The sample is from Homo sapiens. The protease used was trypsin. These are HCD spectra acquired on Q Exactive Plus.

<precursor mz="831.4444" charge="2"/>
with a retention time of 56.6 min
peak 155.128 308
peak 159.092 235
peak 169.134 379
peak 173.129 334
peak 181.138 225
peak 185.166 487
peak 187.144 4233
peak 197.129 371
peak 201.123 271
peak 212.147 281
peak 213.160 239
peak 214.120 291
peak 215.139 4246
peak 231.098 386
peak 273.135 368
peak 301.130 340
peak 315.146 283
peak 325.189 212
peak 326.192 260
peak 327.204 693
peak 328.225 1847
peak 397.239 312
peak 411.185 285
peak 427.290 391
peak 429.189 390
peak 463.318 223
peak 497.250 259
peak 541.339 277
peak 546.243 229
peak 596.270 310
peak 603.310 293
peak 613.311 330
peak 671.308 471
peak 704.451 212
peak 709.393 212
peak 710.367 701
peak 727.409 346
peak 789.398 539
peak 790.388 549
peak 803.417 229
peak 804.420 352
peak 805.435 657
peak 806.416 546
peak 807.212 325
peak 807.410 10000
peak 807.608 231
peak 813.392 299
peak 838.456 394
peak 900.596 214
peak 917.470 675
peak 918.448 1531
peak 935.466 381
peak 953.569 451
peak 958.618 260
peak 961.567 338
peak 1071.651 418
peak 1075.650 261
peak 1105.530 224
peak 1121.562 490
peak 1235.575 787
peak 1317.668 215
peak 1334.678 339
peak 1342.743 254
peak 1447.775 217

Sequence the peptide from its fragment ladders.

Precursor at m/z 831.4444 and 2+, hence neutral mass 1660.874 Da.

y series, reading in from the C-terminus, initial value water plus a proton (19.018):
y1 155.128: +136.110 = K(+8.01)
y2 212.147: +57.019 = G
y3 326.192: +114.045 = N
y ion 613.311: +287.119 = a gap that fits T + W (order open)
y ion 710.367: +97.056 = P
y ion 807.410: +97.043 = P
y ion 935.466: +128.056 = Q
y ion 1121.562: +186.096 = W
y ion 1334.678: +213.116 = a gap that fits G + R, or N + V (order open)
Gap between the last y ion and the whole peptide (MH+): 327.20 = a gap (residues unknown)

From a start of one proton (1.007), the b ions read from the N-terminal end:
b2 215.139: +214.132 = a gap that fits L/I + T (order open)
b3 328.225: +113.086 = L/I
b4 427.290: +99.065 = V
b5 541.339: +114.049 = N
b6 727.409: +186.070 = W

Reading, N- to C-terminus: [214.132]LVNWQPP[287.119]NGK[Label:13C(6)15N(2)] (unresolved stretches are given as masses). Read L as L or I.

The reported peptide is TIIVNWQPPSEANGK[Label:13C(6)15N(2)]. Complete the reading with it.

TI accounts for the 214.132 gap (calc. 214.132).
SEA accounts for the 287.119 gap (calc. 287.112).
Its calculated mass is 1660.866 Da, and the precursor gives 1660.874.

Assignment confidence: 99%
Identified fragments: {"y1": 155.128, "immonium W": 159.092, "IV-CO internal": 185.166, "a2": 187.144, "b2-H2O": 197.129, "y2": 212.147, "IV internal": 213.160, "VN internal": 214.120, "b2": 215.139, "NW-CO internal": 273.135, "NW internal": 301.130, "WQ internal": 315.146, "y3": 326.192, "IVN internal": 327.204, "b3": 328.225, "PPSE internal": 411.185, "b4": 427.290, "NWQ internal": 429.189, "b5": 541.339, "y6-NH3": 596.270, "y6": 613.311, "b6-H2O": 709.393, "y7": 710.367, "b6": 727.409, "y8-H2O": 789.398, "y8-NH3": 790.388, "y8": 807.410, "b7-NH3": 838.456, "y9-H2O": 917.470, "y9-NH3": 918.448, "y9": 935.466, "y10": 1121.562, "y11": 1235.575, "y12": 1334.678}